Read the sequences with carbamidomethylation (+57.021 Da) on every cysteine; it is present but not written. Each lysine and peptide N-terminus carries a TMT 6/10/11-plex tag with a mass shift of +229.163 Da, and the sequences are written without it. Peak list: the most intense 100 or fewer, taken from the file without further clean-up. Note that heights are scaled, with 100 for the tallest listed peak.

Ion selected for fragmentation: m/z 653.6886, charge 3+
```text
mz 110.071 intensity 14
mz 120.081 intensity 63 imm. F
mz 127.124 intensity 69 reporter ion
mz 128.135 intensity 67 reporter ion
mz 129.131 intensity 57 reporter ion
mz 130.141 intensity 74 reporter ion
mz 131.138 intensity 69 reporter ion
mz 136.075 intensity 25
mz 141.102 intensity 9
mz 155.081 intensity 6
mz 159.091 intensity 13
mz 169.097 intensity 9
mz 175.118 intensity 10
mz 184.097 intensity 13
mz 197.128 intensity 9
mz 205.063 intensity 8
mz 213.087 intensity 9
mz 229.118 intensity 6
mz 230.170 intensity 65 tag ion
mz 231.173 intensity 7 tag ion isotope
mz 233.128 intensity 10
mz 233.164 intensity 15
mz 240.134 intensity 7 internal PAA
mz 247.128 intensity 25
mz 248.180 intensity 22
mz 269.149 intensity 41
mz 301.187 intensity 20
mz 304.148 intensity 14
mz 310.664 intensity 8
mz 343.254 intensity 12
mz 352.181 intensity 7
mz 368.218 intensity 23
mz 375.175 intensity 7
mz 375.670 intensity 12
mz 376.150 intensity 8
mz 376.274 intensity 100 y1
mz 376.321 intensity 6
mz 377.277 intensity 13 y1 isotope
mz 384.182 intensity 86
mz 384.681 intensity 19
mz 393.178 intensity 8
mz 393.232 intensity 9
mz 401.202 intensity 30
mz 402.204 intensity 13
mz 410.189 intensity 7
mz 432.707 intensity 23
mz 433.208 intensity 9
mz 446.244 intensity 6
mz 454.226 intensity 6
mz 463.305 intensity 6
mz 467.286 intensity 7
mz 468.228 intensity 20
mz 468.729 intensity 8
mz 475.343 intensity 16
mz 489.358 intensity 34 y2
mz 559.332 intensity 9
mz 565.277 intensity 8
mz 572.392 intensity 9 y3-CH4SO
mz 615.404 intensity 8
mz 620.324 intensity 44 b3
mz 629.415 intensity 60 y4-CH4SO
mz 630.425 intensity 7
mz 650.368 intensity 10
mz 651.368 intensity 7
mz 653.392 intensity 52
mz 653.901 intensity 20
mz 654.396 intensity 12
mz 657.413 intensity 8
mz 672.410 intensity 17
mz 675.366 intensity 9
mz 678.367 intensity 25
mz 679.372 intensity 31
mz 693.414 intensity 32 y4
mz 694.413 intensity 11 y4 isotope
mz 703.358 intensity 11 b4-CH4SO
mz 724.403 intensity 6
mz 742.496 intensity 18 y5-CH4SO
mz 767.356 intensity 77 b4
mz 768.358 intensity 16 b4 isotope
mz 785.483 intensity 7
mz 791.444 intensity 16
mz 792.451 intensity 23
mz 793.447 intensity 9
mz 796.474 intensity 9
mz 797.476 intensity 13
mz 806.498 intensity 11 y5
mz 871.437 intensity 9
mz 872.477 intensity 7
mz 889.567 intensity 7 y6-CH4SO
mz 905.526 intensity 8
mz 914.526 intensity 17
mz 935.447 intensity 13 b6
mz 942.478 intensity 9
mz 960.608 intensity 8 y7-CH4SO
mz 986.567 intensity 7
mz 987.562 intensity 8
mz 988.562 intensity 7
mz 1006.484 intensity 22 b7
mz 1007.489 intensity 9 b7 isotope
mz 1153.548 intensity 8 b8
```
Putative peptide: FENM[Oxidation]PAAFIGM[Oxidation]LK, 99%
Calculated monoisotopic mass: 1958.0411 Da
Share of listed intensity explained: 49%
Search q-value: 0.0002
Neutral mass: 1958.044 Da
Stretches of unproven order: F1-N3, P5-A6, G10-M11

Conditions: Sample organism: Gallus gallus. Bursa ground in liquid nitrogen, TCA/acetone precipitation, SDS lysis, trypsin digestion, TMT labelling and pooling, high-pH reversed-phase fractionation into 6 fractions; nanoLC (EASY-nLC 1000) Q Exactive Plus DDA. Sample conditions: strain: specific-pathogen-free chicken; material: bursa of Fabricius; fraction: 5. Proteins were proteolysed with trypsin. Mass spectrometer Q Exactive Plus, fragmentation HCD.